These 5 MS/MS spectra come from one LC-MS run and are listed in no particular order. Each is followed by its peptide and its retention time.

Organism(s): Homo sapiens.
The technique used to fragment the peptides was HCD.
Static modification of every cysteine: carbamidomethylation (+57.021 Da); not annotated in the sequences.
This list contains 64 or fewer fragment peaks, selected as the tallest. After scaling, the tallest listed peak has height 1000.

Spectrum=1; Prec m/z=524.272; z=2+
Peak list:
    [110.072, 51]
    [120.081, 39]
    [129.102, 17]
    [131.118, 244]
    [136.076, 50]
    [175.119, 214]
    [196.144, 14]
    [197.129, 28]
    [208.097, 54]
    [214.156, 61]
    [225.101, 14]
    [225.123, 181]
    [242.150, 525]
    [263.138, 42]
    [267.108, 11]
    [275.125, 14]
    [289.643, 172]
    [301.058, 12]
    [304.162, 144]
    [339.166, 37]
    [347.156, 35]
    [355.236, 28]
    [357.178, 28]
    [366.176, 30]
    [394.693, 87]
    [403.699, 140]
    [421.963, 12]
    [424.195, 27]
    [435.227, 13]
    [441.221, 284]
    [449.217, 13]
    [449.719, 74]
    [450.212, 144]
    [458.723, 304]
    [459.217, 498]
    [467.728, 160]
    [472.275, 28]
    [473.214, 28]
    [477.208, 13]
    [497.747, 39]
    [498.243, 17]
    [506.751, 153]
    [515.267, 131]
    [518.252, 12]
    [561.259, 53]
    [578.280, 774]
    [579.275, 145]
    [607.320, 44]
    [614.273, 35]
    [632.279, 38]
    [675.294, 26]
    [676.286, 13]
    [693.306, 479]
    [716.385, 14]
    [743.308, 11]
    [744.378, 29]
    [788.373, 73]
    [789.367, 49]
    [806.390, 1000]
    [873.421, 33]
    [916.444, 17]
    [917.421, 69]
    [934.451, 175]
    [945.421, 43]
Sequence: IQLDHHER
Confidence in the match: firm
Runners-up: none
Assignments: 806.39 y6+, 578.28 y4+, 242.15 b2+, 459.22 y7-NH3++, 693.31 y5+, 458.72 y7-H2O++, 441.22 y3+, 175.12 y1+, 225.12 b2-NH3+, 934.45 y7+, 289.64 y4++, 467.73 y7++, 304.16 y2+, 403.70 y6++, 515.27 parent-H2O++, 394.69 y6-H2O++, 788.37 y6-H2O+, 917.42 y7-NH3+, 214.16 a2+, 561.26 y4-NH3+, 110.07 Imm-H, 789.37 y6-NH3+, 607.32 b5+, 347.16 y5++, 873.42 b7+, 366.18 int LDH, 744.38 b6+, 357.18 int QLD, 355.24 b3+, 424.20 y3-NH3+, 675.29 y5-H2O+, 916.44 y7-H2O+, 275.13 int HH, 716.39 a6+, 676.29 y5-NH3+, 267.11 int HE
Elution time: 40.9 minutes

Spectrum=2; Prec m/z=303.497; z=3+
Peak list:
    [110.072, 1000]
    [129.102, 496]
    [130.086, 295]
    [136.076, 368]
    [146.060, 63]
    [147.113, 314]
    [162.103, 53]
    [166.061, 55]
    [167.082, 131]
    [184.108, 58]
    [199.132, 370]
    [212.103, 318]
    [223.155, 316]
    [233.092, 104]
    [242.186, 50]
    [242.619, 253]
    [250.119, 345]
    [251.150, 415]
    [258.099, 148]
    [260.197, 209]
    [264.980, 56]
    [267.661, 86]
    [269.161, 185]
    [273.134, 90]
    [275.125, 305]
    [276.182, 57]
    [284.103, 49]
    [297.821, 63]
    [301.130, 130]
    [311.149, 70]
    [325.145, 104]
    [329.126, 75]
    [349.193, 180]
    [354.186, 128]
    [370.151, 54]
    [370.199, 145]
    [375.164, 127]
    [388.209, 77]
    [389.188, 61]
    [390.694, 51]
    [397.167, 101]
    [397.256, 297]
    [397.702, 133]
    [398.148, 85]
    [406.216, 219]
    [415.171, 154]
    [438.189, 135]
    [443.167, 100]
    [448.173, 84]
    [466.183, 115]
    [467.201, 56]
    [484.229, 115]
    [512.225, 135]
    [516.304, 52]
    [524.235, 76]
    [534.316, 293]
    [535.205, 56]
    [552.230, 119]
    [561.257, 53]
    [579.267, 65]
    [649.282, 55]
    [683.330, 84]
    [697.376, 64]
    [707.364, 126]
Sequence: PNYHHLK
Confidence in the match: firm
Runners-up: none
Assignments: 110.07 Imm-H, 129.10 y1-H2O+, 251.15 int HL, 199.13 y3++, 136.08 Imm-Y, 212.10 b2+, 223.16 int HL-CO, 147.11 y1+, 275.13 int HH, 397.26 y3+, 130.09 y1-NH3+, 534.32 y4+, 406.22 y6++, 260.20 y2+, 349.19 y5++, 415.17 int NYH, 512.23 b4+, 438.19 int YHH, 397.70 y6-NH3++, 301.13 int YH, 375.16 b3+, 552.23 int NYHH, 484.23 a4+, 325.15 b5++, 273.13 int YH-CO, 267.66 y4++, 388.21 int HHL, 697.38 y5+, 297.82 parent-NH3+++, 184.11 a2+, 649.28 b5+, 516.30 y4-H2O+, 242.19 y2-H2O+
Elution time: 26.9 minutes

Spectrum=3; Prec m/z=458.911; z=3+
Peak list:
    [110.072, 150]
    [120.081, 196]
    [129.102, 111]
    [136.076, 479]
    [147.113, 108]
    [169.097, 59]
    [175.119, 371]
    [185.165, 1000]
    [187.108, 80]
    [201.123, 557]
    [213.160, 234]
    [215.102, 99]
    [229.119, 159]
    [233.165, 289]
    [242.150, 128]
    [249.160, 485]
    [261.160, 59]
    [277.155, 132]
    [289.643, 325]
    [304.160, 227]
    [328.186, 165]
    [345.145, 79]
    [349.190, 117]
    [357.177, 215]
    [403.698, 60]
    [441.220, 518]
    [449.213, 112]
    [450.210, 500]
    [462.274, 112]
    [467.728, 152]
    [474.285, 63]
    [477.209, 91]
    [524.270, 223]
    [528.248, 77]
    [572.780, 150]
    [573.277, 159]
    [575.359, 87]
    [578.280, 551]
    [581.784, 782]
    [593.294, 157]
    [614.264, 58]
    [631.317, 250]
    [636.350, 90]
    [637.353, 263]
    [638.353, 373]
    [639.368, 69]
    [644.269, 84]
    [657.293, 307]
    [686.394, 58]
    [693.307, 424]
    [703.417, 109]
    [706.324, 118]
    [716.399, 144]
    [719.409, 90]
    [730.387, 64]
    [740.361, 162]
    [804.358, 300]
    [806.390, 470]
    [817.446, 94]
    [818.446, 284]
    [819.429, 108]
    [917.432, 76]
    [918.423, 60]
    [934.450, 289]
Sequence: LVDIQLDHHER
Confidence in the match: firm
Runners-up: none
Assignments: 185.17 a2+, 581.78 y9++, 201.12 int DI-CO, 578.28 y4+, 441.22 y3+, 806.39 y6+, 693.31 y5+, 175.12 y1+, 289.64 y4++, 934.45 y7+, 631.32 y10++, 213.16 b2+, 304.16 y2+, 524.27 y8++, 357.18 int DIQ, 328.19 b3+, 229.12 int DI, 573.28 y9-H2O++ iso1, 467.73 y7++, 572.78 y9-H2O++, 110.07 Imm-H, 242.15 int IQ, 215.10 int VD, 187.11 int VD-CO, 403.70 y6++
Elution time: 31.6 minutes

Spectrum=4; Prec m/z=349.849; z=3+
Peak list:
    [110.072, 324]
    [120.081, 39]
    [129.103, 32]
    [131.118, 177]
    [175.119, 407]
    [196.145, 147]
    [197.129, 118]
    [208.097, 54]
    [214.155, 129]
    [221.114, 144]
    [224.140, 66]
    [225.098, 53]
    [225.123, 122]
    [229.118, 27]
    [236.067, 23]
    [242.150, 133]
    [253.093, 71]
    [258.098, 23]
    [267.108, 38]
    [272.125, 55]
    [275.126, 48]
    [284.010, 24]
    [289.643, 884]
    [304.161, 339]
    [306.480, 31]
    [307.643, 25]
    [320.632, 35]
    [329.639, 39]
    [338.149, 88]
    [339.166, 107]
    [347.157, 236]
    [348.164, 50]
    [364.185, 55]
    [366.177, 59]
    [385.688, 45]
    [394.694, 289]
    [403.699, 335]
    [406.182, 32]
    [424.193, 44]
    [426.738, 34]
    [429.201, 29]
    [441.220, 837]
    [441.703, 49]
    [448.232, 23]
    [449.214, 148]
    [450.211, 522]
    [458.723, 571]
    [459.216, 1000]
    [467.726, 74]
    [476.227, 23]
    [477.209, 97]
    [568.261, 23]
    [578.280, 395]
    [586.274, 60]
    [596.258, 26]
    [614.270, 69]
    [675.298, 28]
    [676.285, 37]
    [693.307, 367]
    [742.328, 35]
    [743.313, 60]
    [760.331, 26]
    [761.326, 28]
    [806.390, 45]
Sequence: IQLDHHER
Confidence in the match: firm
Runners-up: none
Assignments: 459.22 y7-NH3++, 289.64 y4++, 441.22 y3+, 458.72 y7-H2O++, 175.12 y1+, 578.28 y4+, 693.31 y5+, 304.16 y2+, 403.70 y6++, 110.07 Imm-H, 394.69 y6-H2O++, 347.16 y5++, 221.11 y3++, 242.15 b2+, 214.16 a2+, 225.12 b2-NH3+, 338.15 y5-H2O++, 467.73 y7++, 253.09 int DH, 224.14 b2-H2O+, 366.18 int LDH, 225.10 int DH-CO, 275.13 int HH, 806.39 y6+, 424.19 y3-NH3+, 267.11 int HE, 676.29 y5-NH3+, 675.30 y5-H2O+, 229.12 int LD
Elution time: 20.5 minutes

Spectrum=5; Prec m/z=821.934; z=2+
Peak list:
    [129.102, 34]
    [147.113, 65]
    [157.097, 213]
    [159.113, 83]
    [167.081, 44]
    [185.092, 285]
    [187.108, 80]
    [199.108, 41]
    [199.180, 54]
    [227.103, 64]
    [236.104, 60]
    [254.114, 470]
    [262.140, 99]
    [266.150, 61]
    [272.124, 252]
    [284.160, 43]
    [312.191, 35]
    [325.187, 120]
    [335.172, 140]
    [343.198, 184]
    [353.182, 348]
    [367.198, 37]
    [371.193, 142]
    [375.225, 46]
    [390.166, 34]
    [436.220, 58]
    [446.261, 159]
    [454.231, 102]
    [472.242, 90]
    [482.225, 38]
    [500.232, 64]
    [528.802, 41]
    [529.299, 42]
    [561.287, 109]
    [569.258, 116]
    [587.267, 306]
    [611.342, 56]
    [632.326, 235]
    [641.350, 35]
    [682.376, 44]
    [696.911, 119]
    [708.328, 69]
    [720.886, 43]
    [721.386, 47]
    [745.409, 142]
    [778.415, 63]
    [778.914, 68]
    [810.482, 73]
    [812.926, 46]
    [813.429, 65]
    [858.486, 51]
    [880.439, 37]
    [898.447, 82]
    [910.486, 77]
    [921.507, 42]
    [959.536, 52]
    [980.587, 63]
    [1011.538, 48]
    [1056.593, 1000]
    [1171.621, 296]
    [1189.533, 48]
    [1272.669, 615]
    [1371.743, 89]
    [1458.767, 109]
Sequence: SPSVTDPTLIADALDK
Confidence in the match: firm
Runners-up: none
Assignments: 1056.59 y10+, 1272.67 y12+, 254.11 b3-H2O+, 353.18 b4-H2O+, 587.27 b6+, 1171.62 y11+, 185.09 b2+, 272.12 b3+, 632.33 y6+, 157.10 a2+, 343.20 a4+, 446.26 y4+, 371.19 b4+, 745.41 y7+, 569.26 b6-H2O+, 1458.77 y14+, 561.29 y5+, 454.23 b5-H2O+, 262.14 y2+, 472.24 b5+, 1371.74 y13+, 159.11 int SV-CO, 898.45 b9+, 187.11 int SV, 778.91 y15++ iso1, 813.43 parent-H2O++ iso1, 147.11 y1+, 500.23 int PSVTD, 778.42 y15++, 266.15 int PSV-H2O, 611.34 int PTLIAD, 959.54 y9+, 858.49 y8+, 1011.54 b10+, 721.39 y14-H2O++ iso1, 812.93 parent-H2O++, 375.23 y3+, 167.08 b2-H2O+, 284.16 int PSV, 720.89 y14-H2O++, 529.30 y10++ iso1, 528.80 y10++, 199.11 int PT, 880.44 b9-H2O+, 312.19 int PTL, 129.10 y1-H2O+
Elution time: 50.9 minutes